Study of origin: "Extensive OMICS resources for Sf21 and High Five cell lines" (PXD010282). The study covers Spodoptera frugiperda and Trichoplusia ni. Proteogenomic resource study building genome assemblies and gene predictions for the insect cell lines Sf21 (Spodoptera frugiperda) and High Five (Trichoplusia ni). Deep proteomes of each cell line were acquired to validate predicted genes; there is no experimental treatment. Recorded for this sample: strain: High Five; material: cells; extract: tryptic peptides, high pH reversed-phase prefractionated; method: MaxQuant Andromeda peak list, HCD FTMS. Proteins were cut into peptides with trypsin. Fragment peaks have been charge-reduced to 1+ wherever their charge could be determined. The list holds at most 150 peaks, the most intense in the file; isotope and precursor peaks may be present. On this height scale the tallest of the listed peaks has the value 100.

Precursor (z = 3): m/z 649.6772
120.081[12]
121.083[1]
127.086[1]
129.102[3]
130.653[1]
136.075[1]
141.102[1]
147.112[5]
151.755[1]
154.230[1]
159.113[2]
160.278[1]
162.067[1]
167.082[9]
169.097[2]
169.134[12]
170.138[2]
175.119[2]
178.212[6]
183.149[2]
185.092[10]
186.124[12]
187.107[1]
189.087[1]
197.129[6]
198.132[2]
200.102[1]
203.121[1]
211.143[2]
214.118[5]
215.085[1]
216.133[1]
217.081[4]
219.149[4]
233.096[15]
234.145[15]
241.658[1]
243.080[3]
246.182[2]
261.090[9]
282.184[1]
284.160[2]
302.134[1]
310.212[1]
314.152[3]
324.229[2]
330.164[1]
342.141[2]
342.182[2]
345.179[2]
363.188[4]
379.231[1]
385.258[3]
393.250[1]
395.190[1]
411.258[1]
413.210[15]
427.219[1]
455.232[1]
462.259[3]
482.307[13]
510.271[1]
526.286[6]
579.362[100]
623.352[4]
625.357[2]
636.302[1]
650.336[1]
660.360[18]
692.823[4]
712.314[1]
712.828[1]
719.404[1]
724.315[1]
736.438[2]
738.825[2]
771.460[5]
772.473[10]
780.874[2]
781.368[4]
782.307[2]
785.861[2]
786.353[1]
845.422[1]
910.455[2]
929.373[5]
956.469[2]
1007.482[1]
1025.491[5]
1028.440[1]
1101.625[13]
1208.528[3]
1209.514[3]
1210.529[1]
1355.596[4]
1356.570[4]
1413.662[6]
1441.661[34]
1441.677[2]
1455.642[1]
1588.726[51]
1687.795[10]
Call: NVQAPLLSVDTDDPPPLR (confident)
Theoretical neutral mass: 1946.0109 Da | Precursor mass error: -0.6 ppm | Intensity explained: 32% | Bond coverage: 12 of 17
Labelled peaks: 175.119 = y1, 385.258 = y3, 482.307 = y4, 241.658 = y4^2, 579.362 = y5, 910.455 = y8, 1025.491 = y9, 214.118 = b2, 342.182 = b3, 413.210 = b4, 510.271 = b5, 623.352 = b6, 736.438 = b7, 1007.482 = y9-18, 719.404 = b7-17, 186.124 = a2, 282.184 = int APL, 302.134 = int SVD, 324.229 = int PLL, 411.258 = int PLLS, 625.357 = int PLLSVD